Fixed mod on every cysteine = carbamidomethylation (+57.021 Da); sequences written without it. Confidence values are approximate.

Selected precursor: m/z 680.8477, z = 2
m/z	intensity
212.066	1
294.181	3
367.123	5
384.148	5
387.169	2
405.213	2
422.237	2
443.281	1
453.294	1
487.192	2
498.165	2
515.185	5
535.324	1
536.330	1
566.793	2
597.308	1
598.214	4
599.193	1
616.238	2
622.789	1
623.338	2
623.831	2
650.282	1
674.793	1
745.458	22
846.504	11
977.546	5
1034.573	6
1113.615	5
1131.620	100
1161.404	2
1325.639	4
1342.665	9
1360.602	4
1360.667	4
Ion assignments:
- 294.181: y(2)+ +FK
- 422.237: y(3)+ +Q
- 535.324: y(4)+ +L
- 745.458: y(6)+ +PL
- 846.504: y(7)+ +T
- 977.546: y(8)+ +M
- 1034.573: y(9)+ +G
- 1131.620: y(10)+ +P
- 623.338: y(11)++ +N
- 384.148: b(4)+
- 515.185: b(5)+ +M
- 616.238: b(6)+ +T
- 405.213: y(3)-NH3+
- 1113.615: y(10)-H2O+
- 212.066: b(2)-H2O+
- 367.123: b(4)-NH3+
- 498.165: b(5)-NH3+
- 487.192: a(5)+
- 387.169: internal PGMT
- 597.308: internal PGMTPL
Candidates, best first:
- DNPGMTPLLQFK (prob. 99%)
Modifications: none
Elemental formula: C61H97N15O18S
Calculated monoisotopic mass: 1359.6857 Da
Error: -3.5 ppm
Bonds covered: 9 of 11
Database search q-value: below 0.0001
Source protein: TPR repeat-containing protein (Amuc_0316, B2UMV2)
Location: 147-158
Order taken from the database: P7-L8, F11-K12

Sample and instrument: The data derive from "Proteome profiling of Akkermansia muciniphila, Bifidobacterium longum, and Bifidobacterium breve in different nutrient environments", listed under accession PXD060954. Sample organism: Akkermansia muciniphila ATCC BAA-835. For digestion, trypsin was used. Run on timsTOF Pro.